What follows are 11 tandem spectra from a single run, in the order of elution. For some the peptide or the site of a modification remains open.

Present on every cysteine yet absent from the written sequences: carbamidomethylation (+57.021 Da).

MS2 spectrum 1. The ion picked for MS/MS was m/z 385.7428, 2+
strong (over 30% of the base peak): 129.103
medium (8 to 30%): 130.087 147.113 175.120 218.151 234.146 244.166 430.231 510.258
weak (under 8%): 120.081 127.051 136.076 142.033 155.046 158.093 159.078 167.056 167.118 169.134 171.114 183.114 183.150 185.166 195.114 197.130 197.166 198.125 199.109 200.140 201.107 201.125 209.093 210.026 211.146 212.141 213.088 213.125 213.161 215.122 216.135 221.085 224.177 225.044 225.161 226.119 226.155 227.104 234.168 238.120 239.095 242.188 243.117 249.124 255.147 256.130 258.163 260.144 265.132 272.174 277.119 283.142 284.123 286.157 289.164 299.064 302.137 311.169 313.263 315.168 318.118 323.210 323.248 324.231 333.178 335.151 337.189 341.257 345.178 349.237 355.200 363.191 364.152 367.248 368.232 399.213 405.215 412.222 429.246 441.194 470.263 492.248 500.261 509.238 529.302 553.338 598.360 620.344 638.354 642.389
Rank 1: KLVPN[Deamidated]AK - confident
Ion assignments: y1-H2O (129.103); y1-NH3 (130.087); y1 (147.113); y2-H2O (200.140); y2-NH3 (201.125); b4-NH3²⁺ (211.146); y2 (218.151); b2-H2O (224.177); b2-NH3 (225.161); b2 (242.188); a3 (313.263); y3-H2O (315.168); b3-H2O (323.248); b3-NH3 (324.231); y3 (333.178); b3 (341.257); y4-H2O (412.222); y4 (430.231); y5 (529.302); b5 (553.338); y6 (642.389)

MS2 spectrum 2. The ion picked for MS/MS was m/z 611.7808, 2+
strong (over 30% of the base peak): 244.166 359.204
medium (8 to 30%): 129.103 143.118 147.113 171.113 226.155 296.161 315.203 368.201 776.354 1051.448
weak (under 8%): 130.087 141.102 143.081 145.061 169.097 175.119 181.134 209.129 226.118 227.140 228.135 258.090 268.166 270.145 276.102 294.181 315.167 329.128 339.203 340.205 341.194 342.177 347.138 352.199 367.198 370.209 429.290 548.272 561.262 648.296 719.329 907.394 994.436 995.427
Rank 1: AVGSMGASSDPSR via the M+1 peak - confident
Ion assignments: a2 (143.118); b2 (171.113); y1 (175.119); b3 (228.135); internal-GSM-H2O (258.090); internal-GSM (276.102); b4 (315.167); y3-H2O (341.194); y3-NH3 (342.177); internal-SMGA (347.138); y3 (359.204); y5 (561.262); y6 (648.296); y7 (719.329); y8 (776.354); y9 (907.394); y11 (1051.448)

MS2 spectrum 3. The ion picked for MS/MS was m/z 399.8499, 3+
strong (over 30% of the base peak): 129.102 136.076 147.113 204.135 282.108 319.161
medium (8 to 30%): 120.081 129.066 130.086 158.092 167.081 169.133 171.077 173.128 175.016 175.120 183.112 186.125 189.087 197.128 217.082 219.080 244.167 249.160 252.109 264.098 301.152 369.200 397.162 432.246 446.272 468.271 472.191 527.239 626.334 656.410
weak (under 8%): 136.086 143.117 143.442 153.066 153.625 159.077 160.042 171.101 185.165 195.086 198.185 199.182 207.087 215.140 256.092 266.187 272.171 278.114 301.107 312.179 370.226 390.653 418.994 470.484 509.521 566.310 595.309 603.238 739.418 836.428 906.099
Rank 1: HNYGMYLN[Deamidated]GK - confident
Ion assignments: y1-H2O (129.102); y1-NH3 (130.086); imm Y (136.076); y1 (147.113); y2-H2O (186.125); y2 (204.135); b2 (252.109); y3-H2O (301.152); y3 (319.161); b3-H2O (397.162); y4 (432.246); b4 (472.191); y5 (595.309); b5 (603.238)

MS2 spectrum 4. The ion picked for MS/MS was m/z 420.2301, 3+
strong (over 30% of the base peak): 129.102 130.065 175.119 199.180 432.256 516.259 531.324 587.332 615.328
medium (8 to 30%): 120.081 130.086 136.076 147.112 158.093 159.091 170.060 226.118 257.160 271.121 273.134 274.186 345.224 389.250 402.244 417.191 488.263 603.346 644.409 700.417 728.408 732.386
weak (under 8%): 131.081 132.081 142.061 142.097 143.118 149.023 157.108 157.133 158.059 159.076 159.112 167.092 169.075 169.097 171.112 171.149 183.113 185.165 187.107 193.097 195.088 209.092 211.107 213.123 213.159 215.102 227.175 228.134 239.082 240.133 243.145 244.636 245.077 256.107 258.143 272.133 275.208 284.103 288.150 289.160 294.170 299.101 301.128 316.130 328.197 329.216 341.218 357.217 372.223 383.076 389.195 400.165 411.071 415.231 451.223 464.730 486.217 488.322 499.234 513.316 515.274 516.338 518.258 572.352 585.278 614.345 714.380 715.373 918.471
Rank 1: LINWEDVNKK - fairly confident
Ion assignments: y1-H2O (129.102); y1-NH3 (130.086); y1 (147.112); imm W (159.091); a2 (199.180); b2 (227.175); y2 (275.208); b3 (341.218); y3-NH3 (372.223); y3 (389.250); y7-NH3²⁺ (451.223); y4 (488.322); y5 (603.346); y6-H2O (714.380); y6-NH3 (715.373); y6 (732.386); y7 (918.471)

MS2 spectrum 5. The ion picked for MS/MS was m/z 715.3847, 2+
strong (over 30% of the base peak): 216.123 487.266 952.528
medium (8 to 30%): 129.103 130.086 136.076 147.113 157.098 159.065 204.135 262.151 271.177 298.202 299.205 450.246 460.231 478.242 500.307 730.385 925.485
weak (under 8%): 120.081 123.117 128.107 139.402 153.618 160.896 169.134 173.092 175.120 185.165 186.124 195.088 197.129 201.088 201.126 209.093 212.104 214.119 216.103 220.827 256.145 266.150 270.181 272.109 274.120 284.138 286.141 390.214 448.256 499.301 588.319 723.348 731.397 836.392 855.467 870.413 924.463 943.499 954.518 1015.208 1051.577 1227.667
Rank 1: SPVGHPGPLTPWGK - confident
Ion assignments: y1-H2O (129.103); y1-NH3 (130.086); y1 (147.113); a2 (157.098); y2-H2O (186.124); y2 (204.135); b3-H2O (266.150); y3 (390.214); a5 (450.246); b5-H2O (460.231); b5 (478.242); y4 (487.266); y5 (588.319); y8 (855.467); b10-H2O (925.485); b10 (943.499); y9 (952.528); y12-H2O (1227.667)

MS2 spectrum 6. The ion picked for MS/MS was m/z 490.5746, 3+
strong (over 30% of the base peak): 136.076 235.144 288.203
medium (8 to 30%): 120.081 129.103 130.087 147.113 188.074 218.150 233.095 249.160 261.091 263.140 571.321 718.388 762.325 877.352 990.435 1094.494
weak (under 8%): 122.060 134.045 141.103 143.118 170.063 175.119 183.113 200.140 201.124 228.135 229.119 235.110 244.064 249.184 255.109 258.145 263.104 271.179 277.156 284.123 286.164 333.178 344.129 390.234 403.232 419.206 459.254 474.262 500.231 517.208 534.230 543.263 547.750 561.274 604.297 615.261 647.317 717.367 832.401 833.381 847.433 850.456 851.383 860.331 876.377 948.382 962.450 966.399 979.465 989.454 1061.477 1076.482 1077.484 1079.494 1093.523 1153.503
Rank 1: VYIN[Deamidated]FDRPMDAK - confident
Ion assignments: imm F (120.081); y1-H2O (129.103); y1-NH3 (130.087); imm Y (136.076); y1 (147.113); y2-H2O (200.140); y2-NH3 (201.124); y2 (218.150); internal-IN[Deamidated] (229.119); internal-N[Deamidated]F-CO (235.110); a2 (235.144); internal-YI-CO (249.160); internal-N[Deamidated]F (263.104); b2 (263.140); internal-YI (277.156); y3 (333.178); internal-PMD (344.129); internal-FDR (419.206); internal-DRPM (500.231); internal-N[Deamidated]FDR (534.230); y5-H2O (543.263); y9²⁺ (547.750); y5 (561.274); y10²⁺ (604.297); y6 (717.367); y7 (832.401); y8-NH3 (962.450); y8 (979.465); y9-H2O (1076.482); y9-H2O 13C (1077.484); y9 (1094.494)

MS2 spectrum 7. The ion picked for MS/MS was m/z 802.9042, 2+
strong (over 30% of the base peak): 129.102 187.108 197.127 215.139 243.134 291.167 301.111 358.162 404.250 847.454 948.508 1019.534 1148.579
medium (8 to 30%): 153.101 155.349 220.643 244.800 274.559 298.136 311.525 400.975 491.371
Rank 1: IEDVEASSE[Methyl]NIISGK - tentative
Ion assignments: y1-H2O (129.102); y2-NH3 (187.108); a2 (215.139); b2 (243.134); y3 (291.167); b3 (358.162); y4 (404.250); y9 (948.508); y10 (1019.534); y11 (1148.579)

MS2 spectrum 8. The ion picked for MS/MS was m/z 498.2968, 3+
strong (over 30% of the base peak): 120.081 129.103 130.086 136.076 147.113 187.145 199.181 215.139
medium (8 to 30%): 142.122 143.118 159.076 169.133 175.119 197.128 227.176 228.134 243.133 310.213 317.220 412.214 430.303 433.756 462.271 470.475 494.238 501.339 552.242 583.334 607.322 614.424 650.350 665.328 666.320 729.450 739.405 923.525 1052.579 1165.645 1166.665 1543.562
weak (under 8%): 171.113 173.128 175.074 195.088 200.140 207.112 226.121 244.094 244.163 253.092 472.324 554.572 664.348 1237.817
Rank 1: ITILEGHDIALGIK - confident
Ion assignments: y1-H2O (129.103); y1-NH3 (130.086); internal-LG-CO (143.118); y1 (147.113); internal-LG (171.113); a2 (187.145); internal-GH (195.088); b2-H2O (197.128); internal-IL-CO (199.181); b2 (215.139); internal-IL (227.176); internal-LE (243.133); internal-HD (253.092); b3-H2O (310.213); y3 (317.220); y4 (430.303); y8²⁺ (433.756); y9²⁺ (462.271); y5 (501.339); y11²⁺ (583.334); y6 (614.424); y7 (729.450); y9 (923.525); y10 (1052.579)

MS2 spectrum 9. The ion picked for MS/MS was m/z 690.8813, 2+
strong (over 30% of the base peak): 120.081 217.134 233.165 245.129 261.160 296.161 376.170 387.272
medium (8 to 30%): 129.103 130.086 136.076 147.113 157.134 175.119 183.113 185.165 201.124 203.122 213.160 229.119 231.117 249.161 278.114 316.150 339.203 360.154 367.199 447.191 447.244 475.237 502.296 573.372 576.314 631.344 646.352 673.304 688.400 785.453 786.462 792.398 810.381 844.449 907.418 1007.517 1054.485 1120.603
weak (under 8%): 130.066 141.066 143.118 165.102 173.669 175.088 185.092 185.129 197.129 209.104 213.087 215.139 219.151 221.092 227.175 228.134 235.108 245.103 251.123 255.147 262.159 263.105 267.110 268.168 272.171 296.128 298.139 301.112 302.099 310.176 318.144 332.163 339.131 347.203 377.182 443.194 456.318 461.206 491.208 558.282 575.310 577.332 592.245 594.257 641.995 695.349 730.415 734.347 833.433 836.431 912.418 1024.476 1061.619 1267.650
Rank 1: IFIYNVEN[Deamidated]VIR - confident
Ion assignments: imm F (120.081); imm Y (136.076); y1 (175.119); a2 (233.165); b2 (261.160); internal-YNV (377.182); y3 (387.272); y4 (502.296); y5 (631.344); y6 (730.415); y7 (844.449); y8 (1007.517); y9 (1120.603)

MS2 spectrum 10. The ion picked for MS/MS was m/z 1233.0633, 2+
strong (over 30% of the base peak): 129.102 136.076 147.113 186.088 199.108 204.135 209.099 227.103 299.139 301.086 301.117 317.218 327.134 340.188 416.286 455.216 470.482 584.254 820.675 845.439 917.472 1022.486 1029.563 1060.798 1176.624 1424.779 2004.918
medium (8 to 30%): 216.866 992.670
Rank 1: YYMPELDESCFIADNAEVIGK via the M+1 peak - fairly confident
Ion assignments: y1-H2O (129.102); imm Y (136.076); y1 (147.113); internal-NA (186.088); internal-PE-CO (199.108); y2 (204.135); internal-PE (227.103); a2 (299.139); y3 (317.218); b2 (327.134); internal-PEL (340.188); y4 (416.286); internal-PELD (455.216); internal-PELDE (584.254); y8 (845.439); y10 (1029.563); y11 (1176.624)

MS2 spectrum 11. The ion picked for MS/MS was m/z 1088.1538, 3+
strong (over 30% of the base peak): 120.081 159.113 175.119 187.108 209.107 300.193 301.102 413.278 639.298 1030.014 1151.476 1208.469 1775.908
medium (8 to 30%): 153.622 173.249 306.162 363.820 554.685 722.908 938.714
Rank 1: SVLLFGEDVGPFGGCFGVSQGMHDEFGEMR via the M+1 peak - fairly confident
Ion assignments: imm F (120.081); a2 (159.113); y1 (175.119); b2 (187.108); b3 (300.193); y2 (306.162); b4 (413.278); y5 (639.298); y9 (1151.476); y10 (1208.469)

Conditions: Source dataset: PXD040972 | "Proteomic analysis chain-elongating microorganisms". Recorded for this sample: organism: Clostridium kluyveri-dominated enrichment culture; material: cell pellet; medium: mineral medium. The proteins were cleaved with trypsin. Run on Q Exactive, fragmented with HCD.